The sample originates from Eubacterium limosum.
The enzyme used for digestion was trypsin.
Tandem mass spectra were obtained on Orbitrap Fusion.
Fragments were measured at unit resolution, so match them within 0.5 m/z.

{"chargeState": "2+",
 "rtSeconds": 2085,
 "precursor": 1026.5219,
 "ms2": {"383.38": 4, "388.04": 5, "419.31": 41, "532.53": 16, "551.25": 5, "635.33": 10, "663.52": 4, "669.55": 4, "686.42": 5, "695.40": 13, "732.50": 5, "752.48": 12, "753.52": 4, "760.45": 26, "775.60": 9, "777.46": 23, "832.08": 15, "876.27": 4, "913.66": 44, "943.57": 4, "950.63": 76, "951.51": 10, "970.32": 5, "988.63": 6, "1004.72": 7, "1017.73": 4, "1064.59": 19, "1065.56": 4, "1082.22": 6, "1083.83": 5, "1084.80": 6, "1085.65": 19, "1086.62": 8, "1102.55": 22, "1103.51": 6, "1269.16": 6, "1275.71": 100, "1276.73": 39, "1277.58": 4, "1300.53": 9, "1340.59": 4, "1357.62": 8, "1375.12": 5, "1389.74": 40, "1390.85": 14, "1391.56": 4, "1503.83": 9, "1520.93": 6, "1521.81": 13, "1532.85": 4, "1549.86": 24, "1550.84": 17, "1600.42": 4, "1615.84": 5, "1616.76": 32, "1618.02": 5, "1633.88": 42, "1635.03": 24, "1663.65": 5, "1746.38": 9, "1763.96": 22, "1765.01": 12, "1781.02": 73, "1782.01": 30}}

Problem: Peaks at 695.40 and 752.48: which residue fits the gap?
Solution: The observed gap, 57.08, agrees with the residue mass of glycine (G), 57.02.

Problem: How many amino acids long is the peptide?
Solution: It contains 17 residues.

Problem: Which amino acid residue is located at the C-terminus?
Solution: Arginine, symbol R.

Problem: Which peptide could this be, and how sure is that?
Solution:
1) LIYLC(+57.02)NPNNPTGYLFPR [confident, 99%]

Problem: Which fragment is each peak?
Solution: 419.31 y3 | 532.53 y4 | 635.33 a5 | 663.52 b5 | 686.42 y12-H2O^2 | 695.40 y5 | 752.48 y6 | 753.52 y6 13C | 760.45 b6-NH3 | 775.60 y13^2 | 777.46 b6 | 832.08 y14^2 | 913.66 y15^2 | 950.63 y8 | 951.51 y8 13C | 988.63 b8 | 1017.73 p-H2O^2 | 1064.59 y9 | 1065.56 y9 13C | 1085.65 b9-NH3 | 1086.62 b9-NH3 13C | 1102.55 b9 | 1103.51 b9 13C | 1275.71 y11 | 1276.73 y11 13C | 1340.59 b12-NH3 | 1357.62 b12 | 1389.74 y12 | 1390.85 y12 13C | 1503.83 b13-NH3 | 1520.93 b13 | 1532.85 y13-NH3 | 1549.86 y13 | 1550.84 y13 13C | 1615.84 b14-H2O | 1616.76 b14-NH3 | 1633.88 b14 | 1635.03 b14 13C | 1763.96 b15-NH3 | 1765.01 b15-NH3 13C | 1781.02 b15 | 1782.01 b15 13C

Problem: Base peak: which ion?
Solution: m/z 1275.71 is due to y11, that is, the last 11 residues (PNNPTGYLFPR), charge 1+.